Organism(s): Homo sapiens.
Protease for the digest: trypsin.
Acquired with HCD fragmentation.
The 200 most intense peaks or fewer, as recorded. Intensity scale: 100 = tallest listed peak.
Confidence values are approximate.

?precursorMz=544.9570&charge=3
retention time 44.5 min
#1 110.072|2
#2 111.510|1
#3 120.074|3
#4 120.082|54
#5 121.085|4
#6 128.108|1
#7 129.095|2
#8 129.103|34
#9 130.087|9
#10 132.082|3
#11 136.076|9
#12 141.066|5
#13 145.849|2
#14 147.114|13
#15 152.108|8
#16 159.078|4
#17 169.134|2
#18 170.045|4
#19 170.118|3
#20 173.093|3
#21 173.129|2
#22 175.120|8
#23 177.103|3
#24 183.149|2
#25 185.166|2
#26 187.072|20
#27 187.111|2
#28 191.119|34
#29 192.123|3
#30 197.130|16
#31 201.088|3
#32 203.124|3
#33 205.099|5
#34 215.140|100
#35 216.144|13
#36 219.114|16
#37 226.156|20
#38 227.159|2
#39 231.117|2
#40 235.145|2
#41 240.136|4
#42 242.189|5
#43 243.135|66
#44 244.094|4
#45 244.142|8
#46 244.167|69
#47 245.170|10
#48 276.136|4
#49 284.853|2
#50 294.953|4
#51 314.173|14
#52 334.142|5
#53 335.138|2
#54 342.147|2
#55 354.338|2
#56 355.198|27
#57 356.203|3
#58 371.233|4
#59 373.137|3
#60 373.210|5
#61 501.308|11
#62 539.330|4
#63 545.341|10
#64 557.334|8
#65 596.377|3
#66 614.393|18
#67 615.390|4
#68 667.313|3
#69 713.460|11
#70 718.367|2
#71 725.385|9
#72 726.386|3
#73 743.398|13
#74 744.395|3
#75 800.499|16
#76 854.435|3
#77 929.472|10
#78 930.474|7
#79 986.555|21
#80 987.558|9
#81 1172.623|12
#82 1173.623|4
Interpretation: LEAFGQ[+0.9840]GESVLKEPK
Match probability: 99%
PTMs: deamidation on Q6
Theoretical neutral mass: 1631.8407 Da
Error: +5.2 ppm
Bonds covered: 11 of 14
Source protein: Protein misato homolog 1 (MSTO1, Q9BUK6)
Protein's organism: Homo sapiens
Precursor neutral mass: 1631.849 Da
Identified fragments: 120.082 immonium F, 121.085 immonium F iso1, 129.103 y1-H2O, 130.087 y1-NH3, 147.114 y1, 159.078 int. GQ[+0.9840]-CO, 173.093 int. EA-CO, 177.103 int. FG-CO, 187.072 int. GQ[+0.9840], 187.111 y3(2+), 191.119 int. AF-CO, 192.123 int. AF-CO iso1, 201.088 int. EA, 205.099 int. FG, 215.140 a2, 216.144 a2 iso1, 219.114 int. AF, 226.156 y2-H2O, 227.159 y2-H2O iso1, 242.189 int. LK, 243.135 b2, 244.094 int. GQ[+0.9840]G, 244.167 y2, 245.170 y2 iso1, 276.136 int. AFG, 314.173 b3, 334.142 int. FGQ[+0.9840], 355.198 y3-H2O, 356.203 y3-H2O iso1, 371.233 int. LKE, 373.137 int. GQ[+0.9840]GE, 373.210 y3, 501.308 y4, 596.377 y5-H2O, 614.393 y5, 713.460 y6, 800.499 y7, 986.555 y9, 987.558 y9 iso1, 1172.623 y11, 1173.623 y11 iso1